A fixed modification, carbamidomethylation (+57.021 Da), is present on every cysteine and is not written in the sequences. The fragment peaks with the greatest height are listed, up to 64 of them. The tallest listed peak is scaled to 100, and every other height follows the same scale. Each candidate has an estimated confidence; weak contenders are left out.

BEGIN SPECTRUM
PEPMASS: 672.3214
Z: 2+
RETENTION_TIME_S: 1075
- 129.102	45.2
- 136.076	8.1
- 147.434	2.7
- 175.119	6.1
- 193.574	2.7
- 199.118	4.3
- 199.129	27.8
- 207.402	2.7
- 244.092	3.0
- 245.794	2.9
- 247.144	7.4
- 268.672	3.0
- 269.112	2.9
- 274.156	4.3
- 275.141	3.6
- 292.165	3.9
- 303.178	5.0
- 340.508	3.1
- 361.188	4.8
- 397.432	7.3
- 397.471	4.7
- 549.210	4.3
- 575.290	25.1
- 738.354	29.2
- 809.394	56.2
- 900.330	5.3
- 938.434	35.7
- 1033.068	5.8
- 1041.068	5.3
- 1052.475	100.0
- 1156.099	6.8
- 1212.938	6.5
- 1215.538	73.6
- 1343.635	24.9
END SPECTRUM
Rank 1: KYNEAYSNAQR
Chance of being right: 0.99
Modified residues: none | Monoisotopic mass: 1342.6266 Da | Precursor error: +1.2 ppm | Bond coverage: 8 of 10 | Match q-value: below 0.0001 | Source protein: UvrABC system protein A (uvrA, A0A0B7GW84) | Protein positions: 399-409 | Measured neutral mass: 1342.628 Da
Marked peaks: 136.076 -> Imm-Y, 175.119 -> y1, 244.092 -> int(NE), 274.156 -> b2-18, 275.141 -> b2-17, 292.165 -> b2, 303.178 -> y2, 575.290 -> y5, 738.354 -> y6, 809.394 -> y7, 938.434 -> y8, 1052.475 -> y9, 1215.538 -> y10, 1343.635 -> parent

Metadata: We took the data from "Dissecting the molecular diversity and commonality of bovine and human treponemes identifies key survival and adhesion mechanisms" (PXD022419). Conditions of this sample: organism: Treponema phagedenis; material: cell pellet. enzyme=trypsin. The spectra were recorded on Q Exactive.